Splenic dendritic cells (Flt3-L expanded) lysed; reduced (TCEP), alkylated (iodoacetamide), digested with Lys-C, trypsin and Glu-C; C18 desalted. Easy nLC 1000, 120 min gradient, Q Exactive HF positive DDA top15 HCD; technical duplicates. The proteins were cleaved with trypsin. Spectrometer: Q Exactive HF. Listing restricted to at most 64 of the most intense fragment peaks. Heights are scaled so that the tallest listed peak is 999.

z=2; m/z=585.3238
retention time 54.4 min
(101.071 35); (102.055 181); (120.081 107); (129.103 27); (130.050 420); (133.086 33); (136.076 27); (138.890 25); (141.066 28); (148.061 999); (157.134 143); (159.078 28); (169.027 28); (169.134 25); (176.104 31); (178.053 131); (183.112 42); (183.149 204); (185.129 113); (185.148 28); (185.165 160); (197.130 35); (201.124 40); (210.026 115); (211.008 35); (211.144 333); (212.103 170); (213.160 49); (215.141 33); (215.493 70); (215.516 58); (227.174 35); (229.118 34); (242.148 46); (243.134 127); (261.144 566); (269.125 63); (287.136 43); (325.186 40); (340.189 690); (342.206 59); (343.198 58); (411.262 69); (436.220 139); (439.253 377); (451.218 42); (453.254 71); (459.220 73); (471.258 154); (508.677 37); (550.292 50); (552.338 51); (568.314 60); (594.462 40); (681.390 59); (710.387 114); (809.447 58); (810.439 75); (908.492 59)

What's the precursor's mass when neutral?
(m/z − 1.00728) × 2 = 1168.633 Da.

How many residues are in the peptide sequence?
Residues: 11.

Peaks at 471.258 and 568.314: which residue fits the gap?
The spacing of 97.056 matches proline (P), whose residue mass is 97.053.

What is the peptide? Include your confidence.
LAGTQPLEVLE (0.99)

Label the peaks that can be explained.
148.061 y_1
261.144 y_2
185.129 b_2
242.148 b_3
343.198 b_4
471.258 b_5
568.314 b_6
681.390 b_7
810.439 b_8
130.050 y_1-H2O
243.134 y_2-H2O
342.206 y_3-H2O
809.447 y_7-H2O
325.186 b_4-H2O
550.292 b_6-H2O
157.134 a_2
141.066 internal GT-H2O
159.078 internal GT
183.149 internal PL-CO
185.165 internal VL-CO
201.124 internal EV-CO
211.144 internal PL
213.160 internal VL
229.118 internal EV
269.125 internal GTQ-H2O
287.136 internal GTQ
340.189 internal PLE
439.253 internal PLEV
552.338 internal PLEVL
101.071 immonium Q
102.055 immonium E